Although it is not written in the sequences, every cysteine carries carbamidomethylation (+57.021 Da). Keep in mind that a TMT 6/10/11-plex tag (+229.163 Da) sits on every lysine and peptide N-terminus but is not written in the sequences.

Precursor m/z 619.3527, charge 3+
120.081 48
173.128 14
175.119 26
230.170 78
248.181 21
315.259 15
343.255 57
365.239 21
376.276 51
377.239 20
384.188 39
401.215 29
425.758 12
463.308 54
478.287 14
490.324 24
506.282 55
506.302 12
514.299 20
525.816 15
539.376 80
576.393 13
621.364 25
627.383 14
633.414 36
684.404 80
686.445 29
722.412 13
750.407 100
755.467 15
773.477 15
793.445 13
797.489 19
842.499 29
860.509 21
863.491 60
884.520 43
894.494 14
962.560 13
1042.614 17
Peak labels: 376.276 (y1 +K), 463.308 (y2 +S), 576.393 (y3 +L), 633.414 (y4 +G), 793.445 (y5 +C), 894.494 (y6 +T), 343.255 (b1 +L), 490.324 (b2 +F), 621.364 (b3 +M), 750.407 (b4 +E), 863.491 (b5 +L), 962.560 (b6 +V), 315.259 (a1), 722.412 (a4), 120.081 (imm F), 230.170 (cleaved tag)
Possible peptides: {"LFMELVTCGLSK": "almost certain"}
Modified residues: only the fixed ones | Calculated mass: 1855.0353 Da | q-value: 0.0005 | Observed mass: 1855.036 Da
Likely interfering peptide: LPVFSSLSLGLLPER (3+, m/z 619.71): 175.119 (y1), 401.215 (y3), 514.299 (y4), 539.376 (b3), 627.383 (y5), 684.404 (y6), 686.445 (b4), 773.477 (b5), 797.489 (y7), 860.509 (b6), 884.520 (y8)

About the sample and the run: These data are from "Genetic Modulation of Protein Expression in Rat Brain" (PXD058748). Sample origin: Rattus norvegicus. Conditions of this sample: material: whole brain. The digest was prepared with trypsin. Mass spectrometer: Orbitrap Fusion. Fragmentation method: HCD.